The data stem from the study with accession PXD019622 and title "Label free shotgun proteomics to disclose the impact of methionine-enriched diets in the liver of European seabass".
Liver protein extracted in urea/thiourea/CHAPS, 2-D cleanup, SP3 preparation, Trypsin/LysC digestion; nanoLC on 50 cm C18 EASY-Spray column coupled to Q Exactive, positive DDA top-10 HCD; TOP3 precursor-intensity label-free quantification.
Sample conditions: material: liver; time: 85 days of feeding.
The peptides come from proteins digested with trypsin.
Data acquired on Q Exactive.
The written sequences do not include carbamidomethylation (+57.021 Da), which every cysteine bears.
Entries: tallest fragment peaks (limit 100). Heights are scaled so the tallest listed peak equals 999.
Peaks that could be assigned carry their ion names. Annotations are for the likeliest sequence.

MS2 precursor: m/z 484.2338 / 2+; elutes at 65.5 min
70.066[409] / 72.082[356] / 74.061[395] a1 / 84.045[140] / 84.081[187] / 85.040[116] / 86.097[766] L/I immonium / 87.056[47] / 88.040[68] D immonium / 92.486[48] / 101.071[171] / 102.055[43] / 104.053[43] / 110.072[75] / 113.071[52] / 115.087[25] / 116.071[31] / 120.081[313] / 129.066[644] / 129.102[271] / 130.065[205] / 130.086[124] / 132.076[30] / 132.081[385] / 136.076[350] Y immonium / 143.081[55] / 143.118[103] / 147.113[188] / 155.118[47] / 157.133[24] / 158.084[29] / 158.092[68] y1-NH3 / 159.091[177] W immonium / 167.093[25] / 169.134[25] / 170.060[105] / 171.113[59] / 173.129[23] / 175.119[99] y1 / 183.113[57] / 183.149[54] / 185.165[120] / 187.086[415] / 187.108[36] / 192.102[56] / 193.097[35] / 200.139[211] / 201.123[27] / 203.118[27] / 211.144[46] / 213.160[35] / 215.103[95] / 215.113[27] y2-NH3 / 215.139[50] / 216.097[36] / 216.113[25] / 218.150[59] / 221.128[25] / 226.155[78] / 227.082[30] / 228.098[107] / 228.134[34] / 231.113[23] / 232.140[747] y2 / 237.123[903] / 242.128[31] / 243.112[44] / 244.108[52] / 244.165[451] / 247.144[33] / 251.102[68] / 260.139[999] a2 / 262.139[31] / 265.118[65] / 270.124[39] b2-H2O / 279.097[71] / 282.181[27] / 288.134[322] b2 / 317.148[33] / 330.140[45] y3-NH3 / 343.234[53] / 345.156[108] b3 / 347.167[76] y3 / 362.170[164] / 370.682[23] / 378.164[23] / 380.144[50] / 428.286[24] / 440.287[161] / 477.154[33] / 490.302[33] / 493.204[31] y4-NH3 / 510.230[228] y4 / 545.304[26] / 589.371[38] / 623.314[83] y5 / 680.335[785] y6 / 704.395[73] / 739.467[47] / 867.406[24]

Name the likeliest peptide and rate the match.
TWGIYDGR (99%)

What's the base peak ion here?
The signal at m/z 260.139 is annotated a2: the first 2 residues (TW), charge 1+, minus CO.

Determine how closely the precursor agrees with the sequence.
The m/z should be 484.2352 in theory, so the error is -3.0 ppm.